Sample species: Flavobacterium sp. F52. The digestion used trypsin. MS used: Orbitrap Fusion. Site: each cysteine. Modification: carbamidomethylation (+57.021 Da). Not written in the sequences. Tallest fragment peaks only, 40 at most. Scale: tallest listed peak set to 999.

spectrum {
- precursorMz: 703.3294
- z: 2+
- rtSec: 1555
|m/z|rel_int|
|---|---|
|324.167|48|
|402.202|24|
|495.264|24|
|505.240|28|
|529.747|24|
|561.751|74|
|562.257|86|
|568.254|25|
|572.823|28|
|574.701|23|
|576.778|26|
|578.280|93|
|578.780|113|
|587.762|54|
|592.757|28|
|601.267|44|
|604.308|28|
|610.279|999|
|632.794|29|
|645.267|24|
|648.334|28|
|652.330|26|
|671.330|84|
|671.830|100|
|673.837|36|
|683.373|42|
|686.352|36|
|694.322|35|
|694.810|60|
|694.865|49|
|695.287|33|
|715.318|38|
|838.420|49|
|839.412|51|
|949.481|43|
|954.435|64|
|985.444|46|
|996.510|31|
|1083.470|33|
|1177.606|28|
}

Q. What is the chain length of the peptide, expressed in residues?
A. Residues: 12.

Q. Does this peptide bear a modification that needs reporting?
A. Yes. Reportable: oxidation on M5.

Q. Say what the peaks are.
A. 505.240 y4, 604.308 y5, 985.444 y8, 561.751 y9^2+, 610.279 y10^2+, 568.254 b5, 578.280 y10-CH4SO^2+, 671.330 p-CH4SO^2+, 694.322 p-H2O^2+, 715.318 internal PHM(ox)SFV, 562.257 y9^2+ isotope, 578.780 y10-CH4SO^2+ isotope, 671.830 p-CH4SO^2+ isotope

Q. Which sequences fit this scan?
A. SVPHM(ox)SFVWGDK
ID confidence: 99%
Competing matches: none close

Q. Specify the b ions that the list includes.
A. b5.

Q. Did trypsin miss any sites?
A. The peptide contains none.